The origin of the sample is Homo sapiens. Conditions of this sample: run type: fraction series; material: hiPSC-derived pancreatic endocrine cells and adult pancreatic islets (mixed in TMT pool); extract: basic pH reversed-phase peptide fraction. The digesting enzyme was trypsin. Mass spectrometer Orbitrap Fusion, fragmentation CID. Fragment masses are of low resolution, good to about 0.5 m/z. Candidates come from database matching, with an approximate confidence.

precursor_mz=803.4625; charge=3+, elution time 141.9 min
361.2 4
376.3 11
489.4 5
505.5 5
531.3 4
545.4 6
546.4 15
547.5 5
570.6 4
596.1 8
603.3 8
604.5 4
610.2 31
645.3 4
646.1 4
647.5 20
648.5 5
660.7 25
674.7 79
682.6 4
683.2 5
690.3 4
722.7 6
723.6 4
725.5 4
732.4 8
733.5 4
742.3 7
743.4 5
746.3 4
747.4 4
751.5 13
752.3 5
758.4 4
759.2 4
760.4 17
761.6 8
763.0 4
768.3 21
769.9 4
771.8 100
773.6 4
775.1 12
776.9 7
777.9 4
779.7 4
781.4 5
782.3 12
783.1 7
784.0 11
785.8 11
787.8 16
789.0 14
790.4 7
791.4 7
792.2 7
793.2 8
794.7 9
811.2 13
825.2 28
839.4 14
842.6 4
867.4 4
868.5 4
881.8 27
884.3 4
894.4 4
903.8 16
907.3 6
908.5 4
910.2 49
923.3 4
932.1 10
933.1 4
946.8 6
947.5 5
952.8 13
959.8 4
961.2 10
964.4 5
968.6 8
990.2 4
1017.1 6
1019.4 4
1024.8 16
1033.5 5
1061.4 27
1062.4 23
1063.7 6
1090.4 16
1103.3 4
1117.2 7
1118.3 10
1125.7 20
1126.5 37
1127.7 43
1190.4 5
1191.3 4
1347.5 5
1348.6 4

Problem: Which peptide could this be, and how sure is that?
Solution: (tmt)-MLEEK(tmt)EEPGFLTGLK(tmt) [99%]

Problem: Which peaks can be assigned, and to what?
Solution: y1+ (376.3), y2+ (489.4), y3+ (546.4), y4+ (647.5), y5+ (760.4), y7+ (964.4), y8++ (531.3), y9++ (596.1), y10++ (660.7), y11++ (839.4), y12++ (903.8), y14++ (1024.8), b1+ (361.2), b3+ (603.3), b4+ (732.4), b6++ (610.2), b7+ (1347.5), b7++ (674.7), b9++ (751.5), b10++ (825.2), b11++ (881.8), b12++ (932.1), b14++ (1017.1), y3+ isotope (547.5), y4+ isotope (648.5), b4+ isotope (733.5), b7+ isotope (1348.6)

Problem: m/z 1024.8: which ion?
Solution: m/z 1024.8 is labelled y14++, which refers to the last 14 residues (LEEKEEPGFLTGLK), charge 2+.

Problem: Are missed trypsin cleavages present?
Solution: Uncut after K5; total 1.